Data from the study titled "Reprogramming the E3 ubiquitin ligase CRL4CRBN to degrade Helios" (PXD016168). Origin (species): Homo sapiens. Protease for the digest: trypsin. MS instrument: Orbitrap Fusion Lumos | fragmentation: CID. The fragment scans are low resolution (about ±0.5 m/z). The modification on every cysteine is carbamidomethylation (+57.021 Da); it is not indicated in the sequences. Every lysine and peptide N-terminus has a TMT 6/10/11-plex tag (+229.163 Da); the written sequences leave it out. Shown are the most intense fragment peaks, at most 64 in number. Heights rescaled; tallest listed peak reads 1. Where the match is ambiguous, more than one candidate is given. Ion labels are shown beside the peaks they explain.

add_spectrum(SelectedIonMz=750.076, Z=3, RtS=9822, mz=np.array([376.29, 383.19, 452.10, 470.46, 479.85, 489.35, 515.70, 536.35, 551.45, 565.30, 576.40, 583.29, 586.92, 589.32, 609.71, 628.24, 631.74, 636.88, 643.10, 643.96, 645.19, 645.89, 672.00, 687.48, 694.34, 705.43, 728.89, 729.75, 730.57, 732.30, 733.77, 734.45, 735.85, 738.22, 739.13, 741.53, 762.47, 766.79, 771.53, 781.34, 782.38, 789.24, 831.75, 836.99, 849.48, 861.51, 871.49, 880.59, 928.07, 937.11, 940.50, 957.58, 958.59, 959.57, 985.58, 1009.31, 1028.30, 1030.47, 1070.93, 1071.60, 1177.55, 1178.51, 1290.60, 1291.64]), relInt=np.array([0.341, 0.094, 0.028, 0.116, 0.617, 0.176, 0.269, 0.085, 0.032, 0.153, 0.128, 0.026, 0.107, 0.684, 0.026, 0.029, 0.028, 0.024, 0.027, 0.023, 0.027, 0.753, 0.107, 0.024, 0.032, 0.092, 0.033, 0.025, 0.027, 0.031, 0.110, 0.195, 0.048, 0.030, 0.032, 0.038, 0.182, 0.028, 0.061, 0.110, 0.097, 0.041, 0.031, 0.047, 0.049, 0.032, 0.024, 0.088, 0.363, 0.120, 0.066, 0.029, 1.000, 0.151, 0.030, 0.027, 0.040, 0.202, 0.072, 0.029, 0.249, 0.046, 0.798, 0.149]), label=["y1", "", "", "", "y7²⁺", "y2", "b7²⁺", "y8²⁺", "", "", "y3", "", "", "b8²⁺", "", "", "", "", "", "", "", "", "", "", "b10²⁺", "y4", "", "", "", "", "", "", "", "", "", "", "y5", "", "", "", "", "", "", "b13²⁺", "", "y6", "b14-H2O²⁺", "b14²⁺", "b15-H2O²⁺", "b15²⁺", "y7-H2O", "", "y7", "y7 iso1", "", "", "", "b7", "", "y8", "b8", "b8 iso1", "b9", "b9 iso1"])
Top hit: DLEQDEAFIPVGESLK
Certainty: 0.99
Competing matches: none in contention
PTMs: only the fixed ones
Elemental formula: C95[13C]8H164N20[15N]2O33
Monoisotopic mass: 2247.2040 Da
Backbone bonds with an ion: 9 of 15
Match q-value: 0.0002
Source protein: Bone morphogenetic protein receptor type-1A (BMPR1A, P36894)
Location: 192-207
Taxon: Homo sapiens
Measured neutral mass: 2247.206 Da
Residues the ladder does not order: D1-A7